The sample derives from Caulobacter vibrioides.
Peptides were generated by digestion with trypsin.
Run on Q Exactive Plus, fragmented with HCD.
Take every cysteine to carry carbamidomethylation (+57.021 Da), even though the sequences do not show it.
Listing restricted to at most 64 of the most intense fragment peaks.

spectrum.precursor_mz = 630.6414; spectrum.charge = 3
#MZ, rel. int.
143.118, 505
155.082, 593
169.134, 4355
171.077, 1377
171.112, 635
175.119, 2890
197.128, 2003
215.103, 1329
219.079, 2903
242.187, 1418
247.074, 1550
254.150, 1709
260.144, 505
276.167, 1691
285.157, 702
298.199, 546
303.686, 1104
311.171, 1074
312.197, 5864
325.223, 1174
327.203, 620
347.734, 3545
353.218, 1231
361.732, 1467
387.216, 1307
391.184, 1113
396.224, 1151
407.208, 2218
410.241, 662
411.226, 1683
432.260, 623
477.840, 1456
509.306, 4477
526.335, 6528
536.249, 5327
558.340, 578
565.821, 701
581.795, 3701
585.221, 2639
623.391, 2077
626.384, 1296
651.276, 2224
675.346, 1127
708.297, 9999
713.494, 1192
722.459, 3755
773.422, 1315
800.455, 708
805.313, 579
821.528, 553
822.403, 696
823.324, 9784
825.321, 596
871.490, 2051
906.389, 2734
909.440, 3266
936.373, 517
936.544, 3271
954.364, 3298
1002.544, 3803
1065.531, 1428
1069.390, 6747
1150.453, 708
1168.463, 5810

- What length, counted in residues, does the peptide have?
  It has 17 residues.

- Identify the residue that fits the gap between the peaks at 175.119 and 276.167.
  The residue matching the gap of 101.048 is threonine (T), residue mass 101.048.

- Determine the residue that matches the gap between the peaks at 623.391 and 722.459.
  They sit 99.068 apart, and that matches valine (V) (residue mass 99.068).

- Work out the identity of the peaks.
  175.119: y1, 276.167: y2, 407.208: y3, 536.249: y4, 651.276: y5, 708.297: y6, 823.324: y7, 954.364: y8, 1069.390: y9, 1168.463: y10, 242.187: b2, 526.335: b5, 623.391: b6, 312.197: b6++, 722.459: b7, 361.732: b7++, 821.528: b8, 936.544: b9, 805.313: y7-H2O, 1150.453: y10-H2O, 509.306: b5-NH3, 303.686: b6-NH3++, 353.218: b7-NH3++, 143.118: int VA-CO, 169.134: int PV-CO, 171.112: int VA, 197.128: int PV, 215.103: int VD, 219.079: int DM-CO, 247.074: int DM, 285.157: int VAN, 311.171: int NPV, 410.241: int NPVV, 411.226: int PVVD

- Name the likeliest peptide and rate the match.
  IKVANPVVDMDGDEMTR, probability 99%

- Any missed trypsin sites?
  1 found, after K2.

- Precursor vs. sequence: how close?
  Theoretical m/z = 630.6414, thus error = 0.0 ppm.

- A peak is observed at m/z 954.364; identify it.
  Ion y8 is the peak at m/z 954.364: the last 8 residues (MDGDEMTR), charge 1+.